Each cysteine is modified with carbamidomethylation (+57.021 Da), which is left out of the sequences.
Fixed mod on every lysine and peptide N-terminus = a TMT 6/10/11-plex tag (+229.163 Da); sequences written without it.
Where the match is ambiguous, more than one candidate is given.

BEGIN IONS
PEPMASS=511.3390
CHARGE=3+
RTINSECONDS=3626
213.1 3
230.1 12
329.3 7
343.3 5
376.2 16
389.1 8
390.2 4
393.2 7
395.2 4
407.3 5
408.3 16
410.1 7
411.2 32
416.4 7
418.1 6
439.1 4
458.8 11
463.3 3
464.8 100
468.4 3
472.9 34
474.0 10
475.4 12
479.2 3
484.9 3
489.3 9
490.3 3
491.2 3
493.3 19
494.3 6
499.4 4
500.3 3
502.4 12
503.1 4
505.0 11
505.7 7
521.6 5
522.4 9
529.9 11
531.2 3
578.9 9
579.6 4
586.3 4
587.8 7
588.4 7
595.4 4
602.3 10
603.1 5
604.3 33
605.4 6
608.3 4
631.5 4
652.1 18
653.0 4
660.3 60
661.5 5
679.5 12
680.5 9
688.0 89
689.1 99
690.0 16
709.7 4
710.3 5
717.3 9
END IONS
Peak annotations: 329.3 -> b1, 376.2 -> y1, 408.3 -> b3^2, 472.9 -> b4^2, 489.3 -> y2, 490.3 -> y2 M+1, 522.4 -> b5^2, 578.9 -> b6^2, 588.4 -> y3, 602.3 -> y6^2, 717.3 -> y4
Match: VKEEVLK (0.80); or other (0.20)
Observed mass: 1530.995 Da

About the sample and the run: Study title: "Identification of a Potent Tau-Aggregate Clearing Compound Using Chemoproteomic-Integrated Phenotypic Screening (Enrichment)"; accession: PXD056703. Sampled organism(s): Homo sapiens. Recorded for this sample: strain: SH-SY5Y; material: cell lysate; extract: streptavidin enrichment of probe-labelled proteins. Cleavage enzyme: trypsin. Spectra were acquired by CID fragmentation; the instrument was Orbitrap Fusion Lumos. Low-resolution MS/MS; allow 0.5 m/z on fragment masses.